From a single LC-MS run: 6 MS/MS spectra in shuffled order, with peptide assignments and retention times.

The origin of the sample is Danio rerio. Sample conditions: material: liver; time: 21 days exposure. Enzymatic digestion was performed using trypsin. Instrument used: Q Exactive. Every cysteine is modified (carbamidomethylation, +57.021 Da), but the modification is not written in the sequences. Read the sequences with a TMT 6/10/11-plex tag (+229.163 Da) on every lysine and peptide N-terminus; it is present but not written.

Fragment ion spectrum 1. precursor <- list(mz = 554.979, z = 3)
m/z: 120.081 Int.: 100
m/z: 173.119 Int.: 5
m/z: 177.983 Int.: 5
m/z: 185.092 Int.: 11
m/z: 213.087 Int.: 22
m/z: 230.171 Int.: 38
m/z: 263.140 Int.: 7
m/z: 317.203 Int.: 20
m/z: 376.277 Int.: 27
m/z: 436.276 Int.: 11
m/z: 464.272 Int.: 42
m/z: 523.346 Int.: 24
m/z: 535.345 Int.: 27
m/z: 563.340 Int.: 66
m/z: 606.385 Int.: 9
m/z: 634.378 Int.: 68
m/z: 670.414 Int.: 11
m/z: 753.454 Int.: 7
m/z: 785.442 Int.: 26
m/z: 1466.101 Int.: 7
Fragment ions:
  376.28 y1 +K
  523.35 y2 +F
  670.41 y3 +F
  785.44 y4 +D
  317.20 b1 +S
  464.27 b2 +F
  563.34 b3 +V
  634.38 b4 +A
  436.28 a2
  535.35 a3
  606.39 a4
  185.09 int PD-CO
  213.09 int PD
  120.08 F immonium
  230.17 whole tag
Best candidate: SFVAFPDFFK 99%
tR = 117.1 min

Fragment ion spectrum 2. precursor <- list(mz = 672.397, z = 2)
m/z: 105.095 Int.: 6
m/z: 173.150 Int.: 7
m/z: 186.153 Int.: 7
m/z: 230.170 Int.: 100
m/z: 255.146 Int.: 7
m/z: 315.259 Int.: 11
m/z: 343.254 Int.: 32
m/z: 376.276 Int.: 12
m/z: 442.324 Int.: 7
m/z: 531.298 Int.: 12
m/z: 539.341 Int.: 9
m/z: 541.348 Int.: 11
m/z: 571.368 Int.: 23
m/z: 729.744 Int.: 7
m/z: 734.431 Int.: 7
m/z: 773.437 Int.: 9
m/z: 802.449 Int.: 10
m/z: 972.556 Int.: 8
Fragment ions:
  376.28 y1 +K
  539.34 y2 +Y
  773.44 y4 +YA
  343.25 b1 +I
  442.32 b2 +V
  571.37 b3 +E
  734.43 b4 +Y
  315.26 a1
  230.17 whole tag
Best candidate: IVEYAYK 99%
tR = 37.9 min

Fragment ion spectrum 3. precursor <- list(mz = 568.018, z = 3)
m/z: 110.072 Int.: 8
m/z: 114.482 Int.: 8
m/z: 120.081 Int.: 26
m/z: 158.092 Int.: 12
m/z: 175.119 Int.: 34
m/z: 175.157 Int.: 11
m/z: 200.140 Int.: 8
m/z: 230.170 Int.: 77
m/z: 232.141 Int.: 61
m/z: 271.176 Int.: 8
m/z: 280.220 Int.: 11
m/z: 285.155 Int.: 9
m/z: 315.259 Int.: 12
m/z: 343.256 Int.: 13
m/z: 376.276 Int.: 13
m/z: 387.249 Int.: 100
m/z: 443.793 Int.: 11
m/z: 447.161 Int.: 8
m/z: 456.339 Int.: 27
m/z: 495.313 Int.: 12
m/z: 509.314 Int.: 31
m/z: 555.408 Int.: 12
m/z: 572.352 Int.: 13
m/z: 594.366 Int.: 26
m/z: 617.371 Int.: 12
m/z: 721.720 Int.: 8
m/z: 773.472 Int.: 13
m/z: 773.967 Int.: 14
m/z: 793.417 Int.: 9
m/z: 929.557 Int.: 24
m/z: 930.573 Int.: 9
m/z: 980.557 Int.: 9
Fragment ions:
  175.12 y1 +R
  572.35 y5
  929.56 y8 +LML
  387.25 b3^2 +KAD
  443.79 b4^2 +L
  509.31 b5^2 +M
  594.37 b7^2 +LG
  158.09 y1-NH3
  271.18 y2-NH3
  285.16 int GIN
  230.17 whole tag
Best candidate: KADLMLGINLR 99%
tR = 59.0 min

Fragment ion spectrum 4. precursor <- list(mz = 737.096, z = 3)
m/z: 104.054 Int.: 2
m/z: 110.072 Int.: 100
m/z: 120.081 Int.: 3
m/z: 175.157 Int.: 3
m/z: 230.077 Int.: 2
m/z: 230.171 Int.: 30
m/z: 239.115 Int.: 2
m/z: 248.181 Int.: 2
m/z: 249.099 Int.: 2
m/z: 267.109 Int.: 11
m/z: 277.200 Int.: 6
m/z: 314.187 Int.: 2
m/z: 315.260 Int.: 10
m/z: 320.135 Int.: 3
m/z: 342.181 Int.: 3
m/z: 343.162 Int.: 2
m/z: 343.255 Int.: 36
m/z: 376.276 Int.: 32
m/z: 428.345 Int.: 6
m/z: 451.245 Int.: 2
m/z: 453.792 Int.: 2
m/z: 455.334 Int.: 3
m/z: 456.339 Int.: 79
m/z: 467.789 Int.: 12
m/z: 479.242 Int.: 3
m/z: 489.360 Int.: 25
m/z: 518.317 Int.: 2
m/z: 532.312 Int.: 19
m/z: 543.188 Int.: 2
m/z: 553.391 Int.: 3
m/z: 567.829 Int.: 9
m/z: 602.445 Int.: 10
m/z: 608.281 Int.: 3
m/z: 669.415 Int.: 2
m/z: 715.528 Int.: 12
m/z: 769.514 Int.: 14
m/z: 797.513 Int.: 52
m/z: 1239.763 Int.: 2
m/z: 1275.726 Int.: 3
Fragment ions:
  376.28 y1 +K
  489.36 y2 +L
  602.45 y3 +L
  715.53 y4 +L
  1275.73 y9
  343.26 b1 +L
  456.34 b2 +I
  553.39 b3 +P
  797.51 b5 +PF
  467.79 b6^2 +H
  532.31 b7^2 +E
  567.83 b8^2 +A
  315.26 a1
  428.35 a2
  769.51 a5
  230.08 int ND
  239.12 int HE-CO
  249.10 int HE-H2O
  267.11 int HE
  342.18 int PPF
  343.16 int NDL
  479.24 int PPFH
  608.28 int PPFHE
  104.05 M immonium
  110.07 H immonium
  120.08 F immonium
  230.17 whole tag
Best candidate: LIPPFHEAMNDLLLK 99%
tR = 107.6 min

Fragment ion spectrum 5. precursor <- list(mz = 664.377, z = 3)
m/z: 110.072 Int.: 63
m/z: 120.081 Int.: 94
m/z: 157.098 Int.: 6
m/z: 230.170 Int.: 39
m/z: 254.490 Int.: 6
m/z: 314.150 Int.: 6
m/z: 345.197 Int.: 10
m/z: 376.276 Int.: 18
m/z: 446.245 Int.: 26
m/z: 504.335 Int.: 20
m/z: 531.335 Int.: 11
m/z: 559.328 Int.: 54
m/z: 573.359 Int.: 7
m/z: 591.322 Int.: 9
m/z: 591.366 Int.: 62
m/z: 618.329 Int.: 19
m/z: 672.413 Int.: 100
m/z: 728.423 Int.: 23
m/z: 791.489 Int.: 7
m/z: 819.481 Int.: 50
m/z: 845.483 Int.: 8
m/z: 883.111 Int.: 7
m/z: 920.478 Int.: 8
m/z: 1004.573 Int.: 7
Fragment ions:
  376.28 y1 +K
  504.34 y2 +Q
  591.37 y3 +S
  728.42 y4 +H
  345.20 b1 +D
  446.25 b2 +T
  559.33 b3 +L
  672.41 b4 +L
  819.48 b5 +F
  573.36 y3-H2O
  531.34 a3
  791.49 a5
  110.07 H immonium
  120.08 F immonium
  230.17 whole tag
Best candidate: DTLLFPSFIHSQK 99%
tR = 80.6 min

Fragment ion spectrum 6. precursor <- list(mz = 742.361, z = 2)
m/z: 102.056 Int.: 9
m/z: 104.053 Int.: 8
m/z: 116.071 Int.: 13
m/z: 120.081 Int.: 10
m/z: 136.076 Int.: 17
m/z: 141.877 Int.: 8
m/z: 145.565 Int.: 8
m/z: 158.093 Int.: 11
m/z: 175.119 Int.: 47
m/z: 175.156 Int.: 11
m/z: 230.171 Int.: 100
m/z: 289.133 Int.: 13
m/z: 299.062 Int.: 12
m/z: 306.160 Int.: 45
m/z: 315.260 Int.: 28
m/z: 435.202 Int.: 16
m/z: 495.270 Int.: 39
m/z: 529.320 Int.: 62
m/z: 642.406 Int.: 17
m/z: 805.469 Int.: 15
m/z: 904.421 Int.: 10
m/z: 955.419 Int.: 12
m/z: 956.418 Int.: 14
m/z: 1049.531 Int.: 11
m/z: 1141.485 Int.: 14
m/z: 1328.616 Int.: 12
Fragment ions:
  175.12 y1 +R
  306.16 y2 +M
  435.20 y3 +E
  955.42 y7
  1141.49 y9 +AD
  529.32 b3 +IAD
  642.41 b4 +L
  805.47 b5 +Y
  1049.53 b7 +ED
  158.09 y1-NH3
  289.13 y2-NH3
  315.26 a1
  102.06 E immonium
  104.05 M immonium
  136.08 Y immonium
  230.17 whole tag
  956.42 y7 isotope
Best candidate: IADLYEDEMR 90%
tR = 51.0 min